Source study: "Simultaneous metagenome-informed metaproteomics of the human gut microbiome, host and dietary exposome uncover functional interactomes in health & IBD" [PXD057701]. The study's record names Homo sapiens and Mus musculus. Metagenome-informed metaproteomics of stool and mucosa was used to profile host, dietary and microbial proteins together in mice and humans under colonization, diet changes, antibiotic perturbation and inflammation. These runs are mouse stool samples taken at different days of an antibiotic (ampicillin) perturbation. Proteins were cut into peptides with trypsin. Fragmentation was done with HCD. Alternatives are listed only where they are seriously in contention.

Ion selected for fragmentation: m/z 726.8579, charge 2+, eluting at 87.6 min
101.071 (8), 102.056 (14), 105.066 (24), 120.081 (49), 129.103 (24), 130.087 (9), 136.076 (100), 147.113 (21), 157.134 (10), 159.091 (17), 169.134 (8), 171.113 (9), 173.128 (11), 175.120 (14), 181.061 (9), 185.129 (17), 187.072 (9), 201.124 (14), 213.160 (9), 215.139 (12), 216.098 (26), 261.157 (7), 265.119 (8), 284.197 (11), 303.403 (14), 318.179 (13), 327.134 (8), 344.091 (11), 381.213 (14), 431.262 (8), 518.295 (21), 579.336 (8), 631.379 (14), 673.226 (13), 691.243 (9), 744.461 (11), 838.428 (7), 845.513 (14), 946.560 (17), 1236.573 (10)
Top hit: C(+39.99)AEYTTLLSLGNK (confidence 0.70)
Precursor neutral mass: 1451.701 Da
Ion assignments: Y immonium at 136.076 | y1-H2O+ at 129.103 | y5+ at 518.295 | y1+ at 147.113 | y9+ at 946.560 | E immonium at 102.056 | y6+ at 631.379 | y8+ at 845.513 | internal-LS at 201.124 | y3+ at 318.179 | internal-TL at 215.139 | internal-LS-CO at 173.128 | b3+ at 344.091 | y7+ at 744.461 | y1-NH3+ at 130.087 | internal-LG at 171.113 | b6-H2O+ at 691.243 | internal-YT at 265.119 | y4+ at 431.262 | y2+ at 261.157